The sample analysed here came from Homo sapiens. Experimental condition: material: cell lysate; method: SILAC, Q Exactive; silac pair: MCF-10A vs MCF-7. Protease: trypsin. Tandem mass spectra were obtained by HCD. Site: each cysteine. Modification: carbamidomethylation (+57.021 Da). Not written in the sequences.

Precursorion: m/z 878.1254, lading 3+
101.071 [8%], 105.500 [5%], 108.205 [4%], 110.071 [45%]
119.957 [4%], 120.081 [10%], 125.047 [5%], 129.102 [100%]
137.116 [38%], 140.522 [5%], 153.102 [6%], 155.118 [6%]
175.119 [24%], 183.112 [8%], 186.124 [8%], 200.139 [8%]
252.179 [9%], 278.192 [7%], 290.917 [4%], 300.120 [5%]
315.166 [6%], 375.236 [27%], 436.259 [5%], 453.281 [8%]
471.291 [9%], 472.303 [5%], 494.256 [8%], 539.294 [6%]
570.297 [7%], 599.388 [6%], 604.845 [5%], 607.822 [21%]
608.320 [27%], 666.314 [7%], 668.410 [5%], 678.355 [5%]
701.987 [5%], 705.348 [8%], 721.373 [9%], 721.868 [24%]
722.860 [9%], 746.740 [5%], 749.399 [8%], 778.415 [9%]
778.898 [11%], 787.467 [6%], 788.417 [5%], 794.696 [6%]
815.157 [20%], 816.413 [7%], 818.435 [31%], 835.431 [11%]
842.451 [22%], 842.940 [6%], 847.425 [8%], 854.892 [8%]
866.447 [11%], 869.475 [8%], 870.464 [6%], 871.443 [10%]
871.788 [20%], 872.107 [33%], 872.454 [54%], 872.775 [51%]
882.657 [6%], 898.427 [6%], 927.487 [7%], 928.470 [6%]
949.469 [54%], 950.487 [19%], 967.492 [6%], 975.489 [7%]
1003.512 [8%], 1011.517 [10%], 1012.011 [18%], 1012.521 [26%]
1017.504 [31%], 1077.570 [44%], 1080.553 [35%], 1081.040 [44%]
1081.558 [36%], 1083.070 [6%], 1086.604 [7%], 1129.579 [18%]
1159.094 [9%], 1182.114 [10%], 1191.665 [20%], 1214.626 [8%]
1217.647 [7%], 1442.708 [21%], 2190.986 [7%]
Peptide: KAASLKSNYNLPMHKMINTDLSR
Match probability: 99%
Mods: none; Monoisotopic mass: 2631.3625 Da; Explained intensity: 47%; Protein's organism: Homo sapiens; Stretches of unproven order: K1-A2, A3-L5, S7-Y9, P12-M13, N18-D20, L21-S22
Peak labels: 175.119 is y1+, 375.236 is y3+, 705.348 is y6+, 818.435 is y7+, 949.469 is y8+, 1214.626 is y10+, 607.822 is y10++, 1442.708 is y12+, 721.868 is y12++, 835.431 is y14++, 1017.504 is y17++, 1081.558 is y18++, 200.139 is b2+, 471.291 is b5+, 599.388 is b6+, 1077.570 is b10+, 539.294 is b10++, 778.415 is b14++, 842.451 is b15++, 1129.579 is b20++, 183.112 is b2-NH3+, 453.281 is b5-H2O+, 668.410 is b7-H2O+, 1012.521 is b18-H2O++, 872.107 is prec-H2O+++, 872.454 is prec-NH3+++, 494.256 is internal-PMHK, 110.071 is immonium H, 608.320 is y10++ isotope